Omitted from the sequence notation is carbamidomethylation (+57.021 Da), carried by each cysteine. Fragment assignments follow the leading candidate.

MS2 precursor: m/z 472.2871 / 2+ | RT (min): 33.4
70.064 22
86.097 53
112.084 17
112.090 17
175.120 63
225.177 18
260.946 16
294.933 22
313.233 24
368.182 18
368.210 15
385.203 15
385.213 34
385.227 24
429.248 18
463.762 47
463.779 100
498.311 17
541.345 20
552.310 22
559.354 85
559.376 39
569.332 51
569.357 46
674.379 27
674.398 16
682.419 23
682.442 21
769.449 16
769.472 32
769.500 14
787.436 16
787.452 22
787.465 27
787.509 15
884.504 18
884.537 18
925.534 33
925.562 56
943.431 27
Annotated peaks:
175.12: y1 +R
559.35: y5
674.38: y6 +D
787.47: y7 +I
385.21: b3 +RID
498.31: b4 +L
569.33: b5 +A
682.42: b6 +I
769.45: b7 +S
385.23: b7 2+
429.25: y4-NH3
541.35: y5-H2O
552.31: b5-NH3
463.78: precursor-NH3 2+
86.10: imm L/I
Shortlist:
1. RIDLAISR - near certain
Modified residues: none; Molecular formula: C40H74N14O12; Precursor error: -1.5 ppm; Share of listed intensity explained: 49%; Bond coverage: 7 of 7; Protein match: Hydrolase (SGL43_06456, A0ABN8VEE1); Location: 91-98; Organism: Streptomyces globisporus

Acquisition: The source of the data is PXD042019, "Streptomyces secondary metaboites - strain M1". The material is from Streptomyces globisporus. The sample: strain: M1 (rhizosphere isolate); material: mycelium (intracellular proteins); time: 3 days; extract: tryptic/Lys-C peptides of TCA-precipitated protein. Cleavage enzyme: trypsin. The instrument in this experiment was TripleTOF 5600.